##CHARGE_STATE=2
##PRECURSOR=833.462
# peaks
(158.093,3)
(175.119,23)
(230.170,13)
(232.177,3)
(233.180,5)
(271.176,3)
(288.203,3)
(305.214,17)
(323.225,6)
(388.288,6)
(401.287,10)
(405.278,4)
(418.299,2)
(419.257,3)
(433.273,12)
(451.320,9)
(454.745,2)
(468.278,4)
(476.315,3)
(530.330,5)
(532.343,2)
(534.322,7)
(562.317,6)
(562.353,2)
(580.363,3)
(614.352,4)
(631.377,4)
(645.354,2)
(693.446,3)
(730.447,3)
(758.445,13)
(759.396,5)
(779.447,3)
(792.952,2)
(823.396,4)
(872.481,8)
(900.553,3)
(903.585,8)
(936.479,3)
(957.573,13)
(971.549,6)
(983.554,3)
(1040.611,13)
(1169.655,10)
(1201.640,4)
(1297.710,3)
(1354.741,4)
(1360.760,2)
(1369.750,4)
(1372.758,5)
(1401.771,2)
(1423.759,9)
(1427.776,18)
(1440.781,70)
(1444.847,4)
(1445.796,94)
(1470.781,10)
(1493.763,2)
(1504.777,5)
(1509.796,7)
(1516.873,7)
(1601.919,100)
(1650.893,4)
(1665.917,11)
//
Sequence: (tmtpro)-QEM(ox)GGIVTELIR
P(correct): 99%
PTMs: a TMTpro tag on the N-terminus and oxidation on M3 | Formula: C65[13C]7H125N17[15N]2O23S | Monoisotopic mass: 1664.9092 Da | Protein: CD82 antigen (CD82, P27701) | Residues: 115-126
Explained peaks: y1 at 175.119; y2 at 288.203; y3 at 401.287; y4 at 530.330; y5 at 631.377; y6 at 730.447; y8 at 900.553; y9 at 957.573; b1 at 433.273; b2 at 562.317; b5 at 823.396; b6 at 936.479; y1-NH3 at 158.093; y2-NH3 at 271.176; y5-NH3 at 614.352; y10-CH4SO at 1040.611; y11-CH4SO at 1169.655; b3-CH4SO at 645.354; b5-CH4SO at 759.396; b6-CH4SO at 872.481; b7-CH4SO at 971.549; b9-CH4SO at 1201.640; a1 at 405.278; a2 at 534.322; parent at 1665.917; whole tag at 305.214

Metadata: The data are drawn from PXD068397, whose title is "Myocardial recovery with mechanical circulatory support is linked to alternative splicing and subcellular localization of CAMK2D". The sample was obtained from Homo sapiens. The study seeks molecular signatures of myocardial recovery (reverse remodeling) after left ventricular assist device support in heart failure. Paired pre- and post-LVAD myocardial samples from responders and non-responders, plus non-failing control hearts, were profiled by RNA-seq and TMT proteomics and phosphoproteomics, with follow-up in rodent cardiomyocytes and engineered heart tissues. Digestion protease: trypsin. The mass spectrometer was Q Exactive HF-X. Multiply charged fragments may be listed at their singly charged m/z, since the data were charge-deconvoluted.